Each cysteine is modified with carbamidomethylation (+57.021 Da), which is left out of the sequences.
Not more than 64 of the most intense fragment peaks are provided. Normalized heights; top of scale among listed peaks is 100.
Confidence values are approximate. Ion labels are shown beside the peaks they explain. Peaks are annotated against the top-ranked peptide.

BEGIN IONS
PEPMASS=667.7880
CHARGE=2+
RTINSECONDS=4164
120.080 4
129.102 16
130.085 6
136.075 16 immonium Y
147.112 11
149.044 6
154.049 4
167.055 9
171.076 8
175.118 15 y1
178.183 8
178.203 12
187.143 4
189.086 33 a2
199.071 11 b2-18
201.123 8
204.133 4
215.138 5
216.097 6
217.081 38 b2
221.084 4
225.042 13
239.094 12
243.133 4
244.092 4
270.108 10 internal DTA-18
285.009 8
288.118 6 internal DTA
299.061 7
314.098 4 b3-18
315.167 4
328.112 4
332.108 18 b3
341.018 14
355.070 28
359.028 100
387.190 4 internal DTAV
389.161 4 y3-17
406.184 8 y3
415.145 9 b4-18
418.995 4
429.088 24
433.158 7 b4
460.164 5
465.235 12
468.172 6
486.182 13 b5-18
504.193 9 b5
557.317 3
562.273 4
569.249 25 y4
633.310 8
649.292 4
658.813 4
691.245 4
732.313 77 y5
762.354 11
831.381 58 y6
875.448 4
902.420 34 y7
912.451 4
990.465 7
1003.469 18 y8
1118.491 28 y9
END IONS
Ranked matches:
1) SEDTAVYYCAR (very strong)
Elemental formula: C56H83N15O21S
Monoisotopic mass: 1333.5609 Da
Precursor mass error: +0.4 ppm
Share of listed intensity explained: 52%
Bond coverage: 8 of 10
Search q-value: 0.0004
Order not shown by the fragments: S1-E2, C9-A10

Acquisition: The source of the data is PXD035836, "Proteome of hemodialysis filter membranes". The sample was obtained from Homo sapiens. Recorded for this sample: material: hemodialysis membrane eluate; clinical group: end stage renal disease; treatment: hemodialysis; extract: chaotropic buffer elution; method: Orbitrap Fusion Lumos. The protease here was trypsin. Precursor fragmentation: HCD.